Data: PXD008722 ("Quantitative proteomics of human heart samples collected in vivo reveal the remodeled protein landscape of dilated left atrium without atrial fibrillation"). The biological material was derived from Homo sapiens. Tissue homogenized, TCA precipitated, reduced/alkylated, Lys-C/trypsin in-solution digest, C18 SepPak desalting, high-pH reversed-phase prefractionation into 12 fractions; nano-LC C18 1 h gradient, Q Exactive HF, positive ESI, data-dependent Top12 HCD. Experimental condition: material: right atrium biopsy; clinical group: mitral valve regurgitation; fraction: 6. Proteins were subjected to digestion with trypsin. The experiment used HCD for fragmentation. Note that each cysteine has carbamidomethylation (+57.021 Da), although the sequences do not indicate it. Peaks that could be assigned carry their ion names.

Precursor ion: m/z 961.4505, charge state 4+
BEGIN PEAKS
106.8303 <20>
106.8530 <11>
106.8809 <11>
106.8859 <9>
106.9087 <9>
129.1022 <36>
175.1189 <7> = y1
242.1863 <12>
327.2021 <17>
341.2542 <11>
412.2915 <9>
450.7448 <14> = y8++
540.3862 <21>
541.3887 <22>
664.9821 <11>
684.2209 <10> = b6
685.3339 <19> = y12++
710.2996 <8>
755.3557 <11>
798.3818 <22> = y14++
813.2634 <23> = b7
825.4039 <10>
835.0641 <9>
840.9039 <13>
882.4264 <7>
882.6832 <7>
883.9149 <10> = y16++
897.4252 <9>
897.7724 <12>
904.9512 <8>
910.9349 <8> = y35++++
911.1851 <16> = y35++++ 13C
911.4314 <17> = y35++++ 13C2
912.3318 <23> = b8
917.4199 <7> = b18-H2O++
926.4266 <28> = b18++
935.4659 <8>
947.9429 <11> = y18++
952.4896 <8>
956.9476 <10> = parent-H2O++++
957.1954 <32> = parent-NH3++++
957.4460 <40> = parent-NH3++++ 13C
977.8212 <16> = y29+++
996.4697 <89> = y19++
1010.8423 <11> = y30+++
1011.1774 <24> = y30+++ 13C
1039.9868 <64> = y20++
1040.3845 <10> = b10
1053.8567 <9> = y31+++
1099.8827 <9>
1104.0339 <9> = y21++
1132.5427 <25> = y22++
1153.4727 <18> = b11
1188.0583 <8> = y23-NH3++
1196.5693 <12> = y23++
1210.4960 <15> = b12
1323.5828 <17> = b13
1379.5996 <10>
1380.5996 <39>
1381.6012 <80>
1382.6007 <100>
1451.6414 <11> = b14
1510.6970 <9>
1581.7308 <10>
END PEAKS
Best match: SDDNDHEVGALGLQQGKSPGAGNPEPEQDCAARAPVR (0.99)
Mods: only the fixed ones; Monoisotopic mass: 3841.7674 Da; Precursor mass error: +1.4 ppm; Matched intensity: 53%; Protein match: Myosin light chain kinase 3 (MYLK3, Q32MK0); Taxon: Homo sapiens; Observed mass: 3841.773 Da; Order not shown by the fragments: S1-D2, D3-H6, G9-A10, G20-A21, G22-N23, P24-E25, P26-D29, C30-V36